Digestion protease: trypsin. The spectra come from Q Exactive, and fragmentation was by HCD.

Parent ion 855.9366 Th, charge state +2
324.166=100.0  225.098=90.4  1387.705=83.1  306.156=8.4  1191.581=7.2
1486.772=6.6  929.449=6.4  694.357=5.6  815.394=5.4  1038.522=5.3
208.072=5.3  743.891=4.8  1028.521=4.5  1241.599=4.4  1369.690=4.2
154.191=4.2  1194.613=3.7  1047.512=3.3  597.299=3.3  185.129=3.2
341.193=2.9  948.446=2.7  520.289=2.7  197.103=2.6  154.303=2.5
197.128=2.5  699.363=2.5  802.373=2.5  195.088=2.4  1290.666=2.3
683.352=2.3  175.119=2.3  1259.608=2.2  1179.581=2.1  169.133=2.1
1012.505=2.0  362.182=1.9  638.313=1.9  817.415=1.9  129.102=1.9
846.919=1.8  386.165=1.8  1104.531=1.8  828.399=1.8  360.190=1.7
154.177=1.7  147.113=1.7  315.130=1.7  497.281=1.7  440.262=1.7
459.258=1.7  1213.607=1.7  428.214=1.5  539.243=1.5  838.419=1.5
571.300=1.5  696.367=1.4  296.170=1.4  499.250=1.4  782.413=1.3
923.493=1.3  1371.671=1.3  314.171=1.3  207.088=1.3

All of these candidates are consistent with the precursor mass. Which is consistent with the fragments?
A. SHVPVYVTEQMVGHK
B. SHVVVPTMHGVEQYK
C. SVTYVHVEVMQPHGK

A; SHVPVYVTEQMVGHK.

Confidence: 99%
Fragment assignments:
- b3, 324.166
- b2, 225.098
- y12, 1387.705
- b3-H2O, 306.156
- y10, 1191.581
- y13, 1486.772
- y8, 929.449
- y12(2+), 694.357
- y13(2+), 743.891
- y9, 1028.521
- y12-H2O, 1369.690
- y3, 341.193
- b5, 520.289
- a2, 197.103
- int VP, 197.128
- y6, 699.363
- int GH, 195.088
- y11, 1290.666
- b6, 683.352
- int VP-CO, 169.133
- b9, 1012.505
- y1-H2O, 129.102
- p-H2O(2+), 846.919
- y7, 828.399
- int PVY, 360.190
- y1, 147.113
- y4, 440.262
- int VPVY, 459.258
- y5, 571.300
- a3, 296.170
- b7, 782.413
- b2-H2O, 207.088